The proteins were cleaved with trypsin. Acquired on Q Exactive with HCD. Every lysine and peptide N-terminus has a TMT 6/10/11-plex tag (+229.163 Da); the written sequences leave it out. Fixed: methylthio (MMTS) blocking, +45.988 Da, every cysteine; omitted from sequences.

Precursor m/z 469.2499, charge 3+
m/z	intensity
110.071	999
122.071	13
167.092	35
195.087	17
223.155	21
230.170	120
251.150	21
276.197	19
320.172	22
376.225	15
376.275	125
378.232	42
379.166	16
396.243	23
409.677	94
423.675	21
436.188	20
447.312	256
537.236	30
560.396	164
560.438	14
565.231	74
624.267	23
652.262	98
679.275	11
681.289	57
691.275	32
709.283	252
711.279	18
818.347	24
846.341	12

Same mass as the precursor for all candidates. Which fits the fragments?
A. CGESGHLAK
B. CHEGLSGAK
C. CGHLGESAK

Candidate A, CGESGHLAK.

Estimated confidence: 0.99
Explained peaks: 376.28 y1, 447.31 y2, 560.40 y3, 379.17 b1, 436.19 b2, 565.23 b3, 652.26 b4, 709.28 b5, 846.34 b6, 423.68 b6++, 691.28 b5-H2O, 537.24 a3, 624.27 a4, 681.29 a5, 818.35 a6, 167.09 internal GH-CO, 195.09 internal GH, 223.16 internal HL-CO, 251.15 internal HL, 110.07 imm. H, 230.17 cleaved tag